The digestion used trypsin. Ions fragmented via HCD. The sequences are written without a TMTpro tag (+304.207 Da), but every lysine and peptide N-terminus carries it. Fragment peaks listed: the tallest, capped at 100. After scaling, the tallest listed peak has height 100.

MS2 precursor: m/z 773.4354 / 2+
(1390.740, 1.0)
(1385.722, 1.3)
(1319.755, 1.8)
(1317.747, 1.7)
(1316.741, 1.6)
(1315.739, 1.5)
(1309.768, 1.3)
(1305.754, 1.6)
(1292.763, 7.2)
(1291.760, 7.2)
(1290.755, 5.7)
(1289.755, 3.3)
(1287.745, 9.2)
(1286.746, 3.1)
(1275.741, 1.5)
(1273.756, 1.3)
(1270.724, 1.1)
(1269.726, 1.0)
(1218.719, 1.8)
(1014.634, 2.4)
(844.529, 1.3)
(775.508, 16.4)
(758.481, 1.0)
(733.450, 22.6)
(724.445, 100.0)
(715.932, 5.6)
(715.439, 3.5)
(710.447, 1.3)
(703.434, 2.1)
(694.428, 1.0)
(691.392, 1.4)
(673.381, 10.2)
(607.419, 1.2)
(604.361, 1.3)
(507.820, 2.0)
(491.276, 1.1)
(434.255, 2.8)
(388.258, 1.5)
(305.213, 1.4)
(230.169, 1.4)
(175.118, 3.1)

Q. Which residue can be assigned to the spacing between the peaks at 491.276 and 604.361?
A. Gap 113.085: leucine or isoleucine (L/I), residue mass 113.084.

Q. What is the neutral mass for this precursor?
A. By the relation M = (m/z − 1.00728) × 2, M is 1544.856 Da.

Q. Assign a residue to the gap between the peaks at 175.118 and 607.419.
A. A gap of 432.301 fits lysine (K) with a TMTpro tag, residue mass 432.302.

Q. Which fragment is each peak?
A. {"724.45": "precursor-H3PO4^2", "775.51": "y4", "673.38": "b4-H3PO4", "175.12": "y1", "434.26": "b1", "1014.63": "y7-H3PO4", "507.82": "y7-H3PO4^2", "388.26": "y4^2", "305.21": "cleaved tag", "604.36": "b3", "844.53": "y5-H3PO4", "607.42": "y2", "491.28": "b2", "758.48": "y4-NH3"}

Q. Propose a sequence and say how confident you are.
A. EGLS[+79.9663]PAKR
Posterior probability: 0.99

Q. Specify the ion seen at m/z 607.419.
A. The ion y2 gives the peak at m/z 607.419; it corresponds to the last 2 residues (KR), charge 1+.

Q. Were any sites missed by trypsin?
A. 1, after K7.